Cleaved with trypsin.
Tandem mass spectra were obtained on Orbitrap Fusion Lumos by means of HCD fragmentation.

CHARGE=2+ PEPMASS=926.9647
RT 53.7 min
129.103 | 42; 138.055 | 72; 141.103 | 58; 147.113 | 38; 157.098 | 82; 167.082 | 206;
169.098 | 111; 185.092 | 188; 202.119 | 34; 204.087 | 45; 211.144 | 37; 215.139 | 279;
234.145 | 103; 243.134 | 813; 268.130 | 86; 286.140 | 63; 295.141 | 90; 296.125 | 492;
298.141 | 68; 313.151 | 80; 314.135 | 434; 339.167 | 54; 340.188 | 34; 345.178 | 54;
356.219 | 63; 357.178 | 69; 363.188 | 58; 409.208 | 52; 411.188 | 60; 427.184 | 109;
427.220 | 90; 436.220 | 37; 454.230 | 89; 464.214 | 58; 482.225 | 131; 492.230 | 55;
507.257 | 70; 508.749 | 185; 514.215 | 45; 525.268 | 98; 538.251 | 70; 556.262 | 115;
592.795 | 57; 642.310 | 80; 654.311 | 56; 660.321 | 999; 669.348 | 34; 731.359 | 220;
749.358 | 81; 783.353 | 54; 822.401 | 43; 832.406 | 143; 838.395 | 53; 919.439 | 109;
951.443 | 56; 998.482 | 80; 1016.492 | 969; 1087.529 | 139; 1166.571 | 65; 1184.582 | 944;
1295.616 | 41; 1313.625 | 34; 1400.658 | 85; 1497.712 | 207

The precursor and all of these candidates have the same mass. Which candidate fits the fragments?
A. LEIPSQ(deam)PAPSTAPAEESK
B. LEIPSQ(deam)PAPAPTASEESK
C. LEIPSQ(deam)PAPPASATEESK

LEIPSQ(deam)PAPSTAPAEESK, choice A. b and y ions that find a matching peak: 20 for A, 17 for B and 17 for C.

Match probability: 99%
Peak assignments: 660.321 (y6) | 1016.492 (y10) | 1184.582 (y12) | 243.134 (b2) | 296.125 (internal PSQ(deam)-H2O) | 314.135 (internal PSQ(deam)) | 215.139 (a2) | 731.359 (y7) | 1497.712 (y15) | 167.082 (internal PS-H2O) | 185.092 (internal PS) | 508.749 (y10²⁺) | 832.406 (y8) | 1087.529 (y11) | 482.225 (internal PSQ(deam)PA) | 169.098 (internal PA) | 427.184 (internal PAEE) | 919.439 (y9) | 234.145 (y2) | 525.268 (internal PAPSTA) | 427.220 (internal EIPS) | 454.230 (internal PAPST) | 268.130 (internal PST-H2O) | 1400.658 (y14) | 157.098 (internal PS-CO) | 749.358 (y15²⁺) | 642.310 (y6-H2O) | 998.482 (y10-H2O) | 357.178 (internal APST) | 298.141 (internal Q(deam)PA) | 1166.571 (y12-H2O) | 286.140 (internal PST) | 356.219 (b3) | 411.188 (internal PSQ(deam)P) | 141.103 (internal PA-CO) | 363.188 (y3) | 592.795 (y12²⁺) | 492.230 (y4) | 345.178 (y3-H2O) | 514.215 (internal PAEES) | 129.103 (y1-H2O) | 1295.616 (y13-H2O) | 147.113 (y1) | 211.144 (internal IP) | 1313.625 (y13) | 340.188 (internal EIP) | 669.348 (b6)